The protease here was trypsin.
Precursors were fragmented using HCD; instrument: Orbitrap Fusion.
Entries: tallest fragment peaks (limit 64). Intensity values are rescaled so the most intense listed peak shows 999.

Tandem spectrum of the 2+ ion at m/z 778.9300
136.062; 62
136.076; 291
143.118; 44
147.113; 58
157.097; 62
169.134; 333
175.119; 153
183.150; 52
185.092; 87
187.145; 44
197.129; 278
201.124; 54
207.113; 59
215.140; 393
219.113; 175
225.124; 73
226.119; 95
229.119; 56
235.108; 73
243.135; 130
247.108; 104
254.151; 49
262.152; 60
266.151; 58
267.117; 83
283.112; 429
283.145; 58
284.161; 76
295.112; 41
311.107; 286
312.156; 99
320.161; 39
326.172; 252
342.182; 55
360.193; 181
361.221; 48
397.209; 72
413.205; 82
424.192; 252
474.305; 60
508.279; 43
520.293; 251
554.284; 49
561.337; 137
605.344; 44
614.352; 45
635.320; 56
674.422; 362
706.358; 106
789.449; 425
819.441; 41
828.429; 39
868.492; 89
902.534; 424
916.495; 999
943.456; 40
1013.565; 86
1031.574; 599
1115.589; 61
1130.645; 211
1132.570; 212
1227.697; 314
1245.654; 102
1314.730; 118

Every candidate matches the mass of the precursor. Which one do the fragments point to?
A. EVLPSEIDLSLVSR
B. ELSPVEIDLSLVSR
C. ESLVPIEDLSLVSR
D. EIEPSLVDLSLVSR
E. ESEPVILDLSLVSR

ELSPVEIDLSLVSR, labeled B. Count the b and y ions that match: 10 for A, 14 for B, 10 for C, 9 for D and 8 for E.

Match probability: 99%
Marked peaks: {"175.12": "y1", "215.14": "a2", "225.12": "b2-H2O", "243.14": "b2", "262.15": "y2", "266.15": "int. SPV-H2O", "284.16": "int. SPV", "312.16": "b3-H2O", "326.17": "int. PVE", "361.22": "y3", "413.21": "int. SPVE", "474.31": "y4", "508.28": "b5-H2O", "554.28": "int. PVEID", "561.34": "y5", "605.34": "y11-H2O++", "614.35": "y11++", "674.42": "y6", "789.45": "y7", "902.53": "y8", "1013.57": "y9-H2O", "1031.57": "y9", "1130.65": "y10", "1227.70": "y11", "1314.73": "y12"}
Probably mixed in: M(+15.99)YLTDPIADMLTR [z=2] - b2 311.11, b3 424.19, y4 520.29, y5 635.32, y6 706.36, y7 819.44, y8 916.50, y10 1132.57, y11 1245.65